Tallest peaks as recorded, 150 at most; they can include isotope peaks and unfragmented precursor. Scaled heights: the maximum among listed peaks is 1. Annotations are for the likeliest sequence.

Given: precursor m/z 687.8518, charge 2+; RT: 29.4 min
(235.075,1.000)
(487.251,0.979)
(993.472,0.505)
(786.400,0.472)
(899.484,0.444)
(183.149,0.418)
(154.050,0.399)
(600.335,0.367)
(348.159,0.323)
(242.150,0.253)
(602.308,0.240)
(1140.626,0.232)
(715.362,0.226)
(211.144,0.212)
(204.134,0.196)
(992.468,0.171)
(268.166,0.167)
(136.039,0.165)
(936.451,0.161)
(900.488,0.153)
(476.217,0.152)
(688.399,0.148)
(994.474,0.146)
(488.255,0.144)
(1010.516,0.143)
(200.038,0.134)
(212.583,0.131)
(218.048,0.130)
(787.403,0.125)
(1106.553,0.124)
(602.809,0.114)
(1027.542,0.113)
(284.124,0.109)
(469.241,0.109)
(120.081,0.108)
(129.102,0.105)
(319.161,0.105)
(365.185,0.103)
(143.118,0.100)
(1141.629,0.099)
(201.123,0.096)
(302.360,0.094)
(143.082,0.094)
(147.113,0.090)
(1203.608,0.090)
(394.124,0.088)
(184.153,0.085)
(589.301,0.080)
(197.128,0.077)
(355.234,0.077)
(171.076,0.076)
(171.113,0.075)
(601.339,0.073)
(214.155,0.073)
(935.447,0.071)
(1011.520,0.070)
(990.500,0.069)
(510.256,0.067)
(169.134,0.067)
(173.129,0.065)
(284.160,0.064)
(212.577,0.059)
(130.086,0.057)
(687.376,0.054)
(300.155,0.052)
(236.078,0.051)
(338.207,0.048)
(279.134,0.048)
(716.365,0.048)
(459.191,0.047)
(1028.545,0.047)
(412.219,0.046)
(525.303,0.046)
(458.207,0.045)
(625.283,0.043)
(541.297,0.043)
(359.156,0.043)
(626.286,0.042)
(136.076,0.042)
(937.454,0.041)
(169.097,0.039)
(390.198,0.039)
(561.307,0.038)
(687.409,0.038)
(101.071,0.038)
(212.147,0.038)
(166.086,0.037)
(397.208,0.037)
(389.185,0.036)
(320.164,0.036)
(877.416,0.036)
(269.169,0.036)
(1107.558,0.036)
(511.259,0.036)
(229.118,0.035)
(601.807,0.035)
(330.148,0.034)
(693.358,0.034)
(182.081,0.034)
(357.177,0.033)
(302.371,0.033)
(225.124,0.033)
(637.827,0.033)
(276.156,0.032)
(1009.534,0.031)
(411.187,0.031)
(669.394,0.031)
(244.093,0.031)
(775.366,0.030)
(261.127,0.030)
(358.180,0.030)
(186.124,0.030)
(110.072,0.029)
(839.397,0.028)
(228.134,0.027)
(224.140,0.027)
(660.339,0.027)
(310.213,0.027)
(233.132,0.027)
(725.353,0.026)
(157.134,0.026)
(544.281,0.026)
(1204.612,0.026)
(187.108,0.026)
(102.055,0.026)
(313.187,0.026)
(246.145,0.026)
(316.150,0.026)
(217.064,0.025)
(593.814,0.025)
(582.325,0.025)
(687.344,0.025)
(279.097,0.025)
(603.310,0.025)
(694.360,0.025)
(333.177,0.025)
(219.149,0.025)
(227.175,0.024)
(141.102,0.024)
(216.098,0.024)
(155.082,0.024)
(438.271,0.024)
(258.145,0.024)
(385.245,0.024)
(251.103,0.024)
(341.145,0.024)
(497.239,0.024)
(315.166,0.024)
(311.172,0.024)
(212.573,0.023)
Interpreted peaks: 147.113 y1+, 204.134 y2+, 319.161 y3+, 390.198 y4+, 487.251 y5+, 600.335 y6+, 715.362 y7+, 786.400 y8+, 899.484 y9+, 1027.542 y10+, 1140.626 y11+, 235.075 b2+, 348.159 b3+, 476.217 b4+, 589.301 b5+, 660.339 b6+, 775.366 b7+, 129.102 y1-H2O+, 130.086 y1-NH3+, 186.124 y2-H2O+, 187.108 y2-NH3+, 469.241 y5-H2O+, 582.325 y6-H2O+, 1009.534 y10-H2O+, 1010.516 y10-NH3+, 171.076 b2-CH4SO+, 217.064 b2-H2O+, 284.160 b3-CH4SO+, 330.148 b3-H2O+, 412.219 b4-CH4SO+, 458.207 b4-H2O+, 459.191 b4-NH3+, 525.303 b5-CH4SO+, 561.307 a5+, 141.102 internal-PA-CO, 169.097 internal-PA, 183.149 internal-LP-CO, 201.123 internal-DL-CO, 211.144 internal-LP, 214.155 internal-LQ-CO, 229.118 internal-DL, 233.132 internal-M(+15.99)L-CO, 242.150 internal-LQ, 244.093 internal-ADG, 261.127 internal-M(+15.99)L, 284.124 internal-PAD, 300.155 internal-LAD, 313.187 internal-QLA, 341.145 internal-PADG, 355.234 internal-LQL, 389.185 internal-M(+15.99)LQ, 397.208 internal-ADLP, 101.071 imm. Q, 184.153 internal-LP-CO M+1, 212.147 internal-LP M+1, 236.078 b2+ M+1, 320.164 y3+ M+1, 488.255 y5+ M+1, 601.339 y6+ M+1, 716.365 y7+ M+1, 787.403 y8+ M+1, 900.488 y9+ M+1, 1011.520 y10-NH3+ M+1, 1028.545 y10+ M+1, 1141.629 y11+ M+1
Best match: SM(+15.99)LQLADLPADGK
ID confidence: 99%
Molecular formula: C58H99N15O21S
Calculated monoisotopic mass: 1373.6861 Da
Matched intensity: 60%
Cleavages seen: 11 of 12
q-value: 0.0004
From protein: DNA-directed RNA polymerase subunit beta (rpoB, O86094)
Location: 1223-1235
Protein's organism: Legionella pneumophila
Neutral mass: 1373.689 Da
Order not shown by the fragments: S1-M2

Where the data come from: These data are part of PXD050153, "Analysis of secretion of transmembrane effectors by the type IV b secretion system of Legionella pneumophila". organism=Legionella pneumophila. The sample was digested using trypsin. Instrument: Q Exactive, HCD.